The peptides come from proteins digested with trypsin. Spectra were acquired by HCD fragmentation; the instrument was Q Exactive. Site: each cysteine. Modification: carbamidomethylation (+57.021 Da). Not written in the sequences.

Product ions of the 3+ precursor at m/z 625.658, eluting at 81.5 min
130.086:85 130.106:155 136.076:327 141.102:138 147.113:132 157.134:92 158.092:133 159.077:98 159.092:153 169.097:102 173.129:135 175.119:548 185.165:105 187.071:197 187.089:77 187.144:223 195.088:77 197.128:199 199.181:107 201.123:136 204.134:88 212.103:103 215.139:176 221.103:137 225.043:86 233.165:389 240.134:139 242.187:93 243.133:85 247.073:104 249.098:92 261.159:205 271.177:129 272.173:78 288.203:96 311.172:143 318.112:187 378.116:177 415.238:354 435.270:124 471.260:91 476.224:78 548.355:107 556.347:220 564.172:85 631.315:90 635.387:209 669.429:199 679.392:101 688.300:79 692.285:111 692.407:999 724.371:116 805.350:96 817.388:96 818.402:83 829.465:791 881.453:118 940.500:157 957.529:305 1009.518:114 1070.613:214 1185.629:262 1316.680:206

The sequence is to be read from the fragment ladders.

Converting the precursor at m/z 625.658 (3+) to neutral mass gives 1873.952 Da.

Reading from the C-terminal end, the y series starts at water plus a proton (19.018):
y1 175.119: +156.101 = R
y2 288.203: +113.084 = L/I
y3 435.270: +147.067 = F
y4 548.355: +113.085 = L/I
y5 635.387: +87.032 = S
y6 692.407: +57.020 = G
y7 829.465: +137.058 = H
y8 957.529: +128.064 = Q
y9 1070.613: +113.084 = L/I
y10 1185.629: +115.016 = D
y11 1316.680: +131.051 = M
Mass difference, last y ion to MH+: 558.28 = an open gap

b fragments, read from the N-terminus, starting with one proton (1.007):
b2 242.187: +241.180 = maybe K + L/I; order not shown
b? 805.350: +563.163 = an open gap

b 242.187 plus y 1316.680 differs from the neutral mass plus two protons by 317.10 = an open gap

Together the steps give (241.180 Da)(317.10 Da)MDLQHGSLFLR, with each open stretch written as its mass. Read L as L or I.

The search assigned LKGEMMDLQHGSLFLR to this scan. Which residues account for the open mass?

LK accounts for the 241.180 gap (calc. 241.179).
GEM accounts for the 317.10 gap (calc. 317.105).
Peptide mass: 1873.954 Da (calculated).

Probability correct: 99%
Matched peaks: 692.41 -> y6 | 829.47 -> y7 | 175.12 -> y1 | 233.17 -> int LF-CO | 415.24 -> y7++ | 957.53 -> y8 | 1185.63 -> y10 | 1070.61 -> y9 | 635.39 -> y5 | 1316.68 -> y11 | 261.16 -> int LF | 187.07 -> int GE | 318.11 -> int GEM | 378.12 -> int MMD | 940.50 -> y8-NH3 | 141.10 -> b3-H2O++ | 201.12 -> int SL | 173.13 -> int SL-CO | 158.09 -> y1-NH3 | 271.18 -> y2-NH3 | 435.27 -> y3 | 881.45 -> y15++ | 724.37 -> y12++ | 548.36 -> y4 | 247.07 -> int MD | 159.08 -> int GE-CO | 805.35 -> b7 | 817.39 -> y14++ | 288.20 -> y2 | 242.19 -> b2 | 195.09 -> int HG